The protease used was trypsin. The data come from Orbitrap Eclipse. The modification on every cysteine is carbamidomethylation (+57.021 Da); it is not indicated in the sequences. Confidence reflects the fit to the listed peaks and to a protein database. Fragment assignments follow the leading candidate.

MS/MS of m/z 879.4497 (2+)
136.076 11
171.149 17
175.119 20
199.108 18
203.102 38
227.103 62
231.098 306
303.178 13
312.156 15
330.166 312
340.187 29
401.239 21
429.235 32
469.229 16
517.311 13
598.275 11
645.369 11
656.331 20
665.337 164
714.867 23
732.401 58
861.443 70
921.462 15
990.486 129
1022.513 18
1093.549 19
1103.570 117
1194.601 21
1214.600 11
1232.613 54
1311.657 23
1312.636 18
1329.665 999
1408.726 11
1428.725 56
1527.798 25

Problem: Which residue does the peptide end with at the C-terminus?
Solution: R = arginine.

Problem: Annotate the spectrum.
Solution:
175.119: y1
199.108: internal-PE-CO
203.102: a2
227.103: internal-PE
231.098: b2
303.178: y2
312.156: b3-H2O
330.166: b3
340.187: internal-PEI
401.239: a4
429.235: b4
469.229: internal-PEIE
517.311: y4
598.275: internal-PEIEE
645.369: y5
656.331: y11-H2O++
665.337: y11++
714.867: y12++
732.401: y6
861.443: y7
990.486: y8
1103.570: y9
1214.600: y10-H2O
1232.613: y10
1311.657: y11-H2O
1312.636: y11-NH3
1329.665: y11
1428.725: y12
1527.798: y13

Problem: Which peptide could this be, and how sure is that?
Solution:
* TEVVPEIEESQTLQR (99%)

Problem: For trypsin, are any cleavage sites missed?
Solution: No site was missed.

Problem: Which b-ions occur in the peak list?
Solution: b2, b3 and b4.

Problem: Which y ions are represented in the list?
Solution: y1, y2, y4, y5, y6, y7, y8, y9, y10, y11, y12 and y13.

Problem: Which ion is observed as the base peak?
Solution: m/z 1329.665 is assigned as y11, that is, the last 11 residues (PEIEESQTLQR), charge 1+.